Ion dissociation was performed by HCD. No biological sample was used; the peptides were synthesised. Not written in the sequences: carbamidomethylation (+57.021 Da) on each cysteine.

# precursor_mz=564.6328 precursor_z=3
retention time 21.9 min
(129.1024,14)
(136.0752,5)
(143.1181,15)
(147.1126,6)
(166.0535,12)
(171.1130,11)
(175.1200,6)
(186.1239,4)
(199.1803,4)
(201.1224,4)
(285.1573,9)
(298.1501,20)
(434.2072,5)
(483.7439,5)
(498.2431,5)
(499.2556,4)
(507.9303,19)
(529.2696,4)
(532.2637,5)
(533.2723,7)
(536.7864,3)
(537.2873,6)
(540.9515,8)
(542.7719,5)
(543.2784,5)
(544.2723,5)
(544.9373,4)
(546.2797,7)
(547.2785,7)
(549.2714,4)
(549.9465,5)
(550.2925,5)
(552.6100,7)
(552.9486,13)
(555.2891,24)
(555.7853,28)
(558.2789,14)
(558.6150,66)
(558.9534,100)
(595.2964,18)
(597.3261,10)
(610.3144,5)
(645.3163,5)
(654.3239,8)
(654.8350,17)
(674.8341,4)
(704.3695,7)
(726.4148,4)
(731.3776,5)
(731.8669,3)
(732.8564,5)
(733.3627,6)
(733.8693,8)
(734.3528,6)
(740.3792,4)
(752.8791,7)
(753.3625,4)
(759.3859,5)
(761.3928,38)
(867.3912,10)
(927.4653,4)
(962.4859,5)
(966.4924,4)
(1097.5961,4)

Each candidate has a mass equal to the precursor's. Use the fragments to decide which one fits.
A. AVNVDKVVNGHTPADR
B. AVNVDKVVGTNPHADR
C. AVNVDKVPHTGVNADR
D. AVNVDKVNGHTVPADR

Choice B, AVNVDKVVGTNPHADR. How many b and y ions match? 16 for A, 19 for B, 13 for C and 13 for D.

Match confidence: 0.99
Fragment assignments: 175.1200 = y1 +R, 498.2431 = y4 +HAD, 595.2964 = y5 +P, 298.1501 = y5^2, 867.3912 = y8 +GTN, 434.2072 = y8^2, 966.4924 = y9 +V, 483.7439 = y9^2, 533.2723 = y10^2 +V, 597.3261 = y11^2 +K, 654.8350 = y12^2 +D, 704.3695 = y13^2 +V, 761.3928 = y14^2 +N, 507.9303 = y14^3, 540.9515 = y15^3 +V, 171.1130 = b2 +AV, 285.1573 = b3 +N, 499.2556 = b5 +VD, 726.4148 = b7 +KV, 1097.5961 = b11, 759.3859 = b15^2, 752.8791 = y14-NH3^2, 610.3144 = b6-NH3, 143.1181 = a2, 558.9534 = prec-NH3^3